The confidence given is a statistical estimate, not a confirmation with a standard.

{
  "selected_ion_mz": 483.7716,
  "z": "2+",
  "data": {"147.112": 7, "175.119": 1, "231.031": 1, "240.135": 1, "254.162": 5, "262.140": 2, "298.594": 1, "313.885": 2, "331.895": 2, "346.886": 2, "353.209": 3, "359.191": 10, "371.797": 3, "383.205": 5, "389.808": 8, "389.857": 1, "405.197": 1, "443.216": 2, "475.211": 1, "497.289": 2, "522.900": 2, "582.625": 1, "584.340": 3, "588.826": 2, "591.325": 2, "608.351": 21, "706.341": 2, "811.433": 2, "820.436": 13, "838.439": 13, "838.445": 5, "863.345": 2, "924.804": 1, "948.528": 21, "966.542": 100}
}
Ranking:
  RPEPKPDK (almost certain)
Elemental formula: C42H71N13O13
Theoretical neutral mass: 965.5294 Da
Cleavages seen: 5 of 7
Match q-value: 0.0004
Observed mass: 965.529 Da
Order taken from the database: R1-P2, P4-K5
Peak identities: precursor 966.542 | b5 608.351 | b7 820.436 | y3 359.191 | y1 147.112 | b3 383.205 | b2 254.162 | b6++ 353.209 | y5 584.340 | b5-NH3 591.325 | y2 262.140

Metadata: The biological material was derived from Homo sapiens. HCT116 cells, doxorubicin 1 µM and biotin 50 µM for 24 h, RIPA lysis, streptavidin bead enrichment of biotinylated proteins, on-bead trypsin digestion, label-free LC-MS/MS on Q Exactive (HCD). Experimental condition: strain: HCT116; material: cells; treatment: doxorubicin and biotin; dose: doxorubicin 1 µM; biotin 50 µM; time: 24 h; medium: McCoy's 5A with dialyzed FBS; extract: streptavidin enrichment of biotinylated proteins. The peptides come from proteins digested with trypsin. MS/MS acquired on Q Exactive. Where isotope peaks gave a fragment's charge, it was converted to its singly charged m/z.